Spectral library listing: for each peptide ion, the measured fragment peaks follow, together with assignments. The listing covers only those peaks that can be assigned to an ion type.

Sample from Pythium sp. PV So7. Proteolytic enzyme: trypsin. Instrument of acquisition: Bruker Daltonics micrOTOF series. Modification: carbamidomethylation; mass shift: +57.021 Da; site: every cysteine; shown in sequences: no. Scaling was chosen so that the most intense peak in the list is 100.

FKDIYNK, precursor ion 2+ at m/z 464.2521
#1 (927.4857,20%) parent
#2 (780.4119,28%) y6
#3 (652.3246,100%) y5
#4 (635.2989,12%) y5-NH3
#5 (537.3108,18%) y4
#6 (424.2136,22%) y3
#7 (391.1949,29%) b3
#8 (382.1873,6%) b6-H2O^2
Estimated probability: 0.95